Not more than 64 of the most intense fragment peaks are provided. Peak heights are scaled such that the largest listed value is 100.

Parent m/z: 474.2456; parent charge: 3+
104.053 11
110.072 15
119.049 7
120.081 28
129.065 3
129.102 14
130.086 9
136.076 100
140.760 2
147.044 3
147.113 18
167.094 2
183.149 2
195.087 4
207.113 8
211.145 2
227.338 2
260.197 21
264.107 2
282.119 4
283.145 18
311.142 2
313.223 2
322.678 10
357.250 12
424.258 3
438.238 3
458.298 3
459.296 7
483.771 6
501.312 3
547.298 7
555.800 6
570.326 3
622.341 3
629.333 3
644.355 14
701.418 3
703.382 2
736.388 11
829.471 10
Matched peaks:
ion	m/z
y1	147.11
y2	260.20
y6	701.42
y8	829.47
y9 2+	483.77
y11 2+	555.80
y12 2+	629.33
b2	311.14
y1-H2O	129.10
y1-NH3	130.09
y5-H2O	570.33
a2	283.15
internal GA	129.07
internal GH-CO	167.09
internal GH	195.09
internal SGH-H2O	264.11
internal SGH	282.12
Imm-H	110.07
Imm-F	120.08
Imm-Y	136.08
Assignment: YFSGHGALVNDLK
Confidence in the match: very strong
PTMs: none
Molecular formula: C65H97N17O19
Calculated monoisotopic mass: 1419.7147 Da
Precursor mass error: +0.2 ppm
Cleavages seen: 7 of 12
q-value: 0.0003
Residues whose order the peaks leave open: S3-G4, G6-A7, L8-D11

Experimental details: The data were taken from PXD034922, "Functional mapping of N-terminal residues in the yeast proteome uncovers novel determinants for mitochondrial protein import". This sample is of Saccharomyces cerevisiae origin. The sample: strain: BY4741; material: cells; genotype: ARD1-protein A tagged; treatment: bait Ard1p (NatA); extract: IgG affinity purification of translating ribosomes (sel-TRAP). Digestion protease: trypsin. MS/MS on Q Exactive, fragmentation by HCD.